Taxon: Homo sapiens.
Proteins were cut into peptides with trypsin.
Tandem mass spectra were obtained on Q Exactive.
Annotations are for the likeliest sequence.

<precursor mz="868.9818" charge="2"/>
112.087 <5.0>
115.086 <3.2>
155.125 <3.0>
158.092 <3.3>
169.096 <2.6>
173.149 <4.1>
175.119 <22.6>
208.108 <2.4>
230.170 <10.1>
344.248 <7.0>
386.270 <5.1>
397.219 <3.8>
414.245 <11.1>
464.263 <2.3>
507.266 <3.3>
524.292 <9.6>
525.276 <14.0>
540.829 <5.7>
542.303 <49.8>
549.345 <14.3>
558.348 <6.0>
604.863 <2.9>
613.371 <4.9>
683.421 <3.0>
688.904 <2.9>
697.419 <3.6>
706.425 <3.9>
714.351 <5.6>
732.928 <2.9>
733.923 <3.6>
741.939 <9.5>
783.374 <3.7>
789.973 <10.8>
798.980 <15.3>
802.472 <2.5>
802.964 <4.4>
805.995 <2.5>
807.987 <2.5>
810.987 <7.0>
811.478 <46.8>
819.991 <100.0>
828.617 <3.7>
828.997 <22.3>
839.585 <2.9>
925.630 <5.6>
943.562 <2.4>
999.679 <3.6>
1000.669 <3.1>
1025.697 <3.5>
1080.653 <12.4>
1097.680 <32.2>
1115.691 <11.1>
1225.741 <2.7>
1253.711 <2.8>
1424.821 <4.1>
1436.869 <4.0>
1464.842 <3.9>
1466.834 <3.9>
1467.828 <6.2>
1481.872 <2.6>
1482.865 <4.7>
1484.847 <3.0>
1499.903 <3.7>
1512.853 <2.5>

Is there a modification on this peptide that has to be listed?
Reportable modification: yes; a TMT 6/10/11-plex tag on the N-terminus, a TMT 6/10/11-plex tag on K2 and phosphorylation on S4.

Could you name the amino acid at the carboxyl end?
Residue: arginine (R).

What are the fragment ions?
* 175.119 = y1 +R
* 414.245 = y4 +PAA
* 542.303 = y5 +Q
* 714.351 = y7 +GD
* 386.270 = b1 +[+229.1629]-R
* 158.092 = y1-NH3
* 397.219 = y4-NH3
* 525.276 = y5-NH3
* 783.374 = y8-H3PO4
* 1253.711 = y10-H3PO4
* 839.585 = b3-NH3
* 925.630 = b4-H3PO4
* 1097.680 = b6-H3PO4
* 549.345 = b6-H3PO4²⁺
* 1225.741 = b7-H3PO4
* 613.371 = b7-H3PO4²⁺
* 697.419 = b9-H3PO4²⁺
* 828.617 = a3
* 819.991 = p-H3PO4²⁺
* 169.096 = int PA
* 112.087 = R-NH3 immonium
* 230.170 = tag ion

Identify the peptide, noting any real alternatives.
[+229.1629]-RK[+229.1629]LS[+79.9663]GDQPAAR - very strong

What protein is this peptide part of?
Treacle protein (TCOF1, Q13428), residues 1347 to 1357.

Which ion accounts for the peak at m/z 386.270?
The peak at m/z 386.270 is assigned to b1, which represents the first residue (R), charge 1+.